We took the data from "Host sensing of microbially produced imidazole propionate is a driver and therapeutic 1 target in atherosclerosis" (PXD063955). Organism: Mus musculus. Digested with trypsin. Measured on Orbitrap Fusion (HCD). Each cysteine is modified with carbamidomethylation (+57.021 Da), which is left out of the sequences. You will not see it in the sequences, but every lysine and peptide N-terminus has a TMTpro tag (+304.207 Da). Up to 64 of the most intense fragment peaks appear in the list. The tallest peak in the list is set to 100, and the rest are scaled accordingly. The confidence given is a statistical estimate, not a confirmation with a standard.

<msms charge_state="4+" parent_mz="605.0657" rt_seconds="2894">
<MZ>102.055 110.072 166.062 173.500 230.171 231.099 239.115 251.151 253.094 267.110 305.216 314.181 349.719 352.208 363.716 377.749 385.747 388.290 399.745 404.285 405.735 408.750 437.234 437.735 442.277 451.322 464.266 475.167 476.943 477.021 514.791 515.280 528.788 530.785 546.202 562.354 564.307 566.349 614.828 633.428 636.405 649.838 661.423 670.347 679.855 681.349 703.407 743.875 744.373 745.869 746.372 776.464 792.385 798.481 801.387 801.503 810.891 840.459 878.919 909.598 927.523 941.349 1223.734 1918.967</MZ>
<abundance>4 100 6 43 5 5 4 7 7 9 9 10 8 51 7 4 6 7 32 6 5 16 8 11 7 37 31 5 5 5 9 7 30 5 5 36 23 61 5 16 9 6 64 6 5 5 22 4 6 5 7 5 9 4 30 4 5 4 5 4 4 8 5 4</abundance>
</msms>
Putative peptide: VTGVHEEATEEDIHDK
How sure: confident, 99%
Elemental formula: C91[13C]14H167N23[15N]4O37 | Precursor mass error: -1.3 ppm | Matched intensity: 75% | Cleavages seen: 14 of 15 | Measured neutral mass: 2416.234 Da | Specificity: one end was not made by the enzyme
What each peak is: 110.072 imm. H, 661.423 b4, 566.349 y2, 352.208 y3^2, 451.322 y1, 562.354 b3, 399.745 b5^2, 464.266 b6^2, 801.387 b12^2, 528.788 b7^2, 564.307 b8^2, 703.407 y3, 633.428 a4, 408.750 y4^2, 305.216 intact tag, 792.385 b12-H2O^2, 267.110 int HE, 746.372 y10^2 13C, 253.094 int HD, 251.151 int IH, 404.285 b1, 670.347 b10-H2O^2, 744.373 b11^2 13C, 878.919 y12^2, 614.828 b9^2, 681.349 y9^2, 530.785 y6^2, 745.869 y10^2, 475.167 int TEED, 231.099 int TE, 239.115 int HE-CO, 927.523 b6, 798.481 b5, 743.875 b11^2, 102.055 imm. E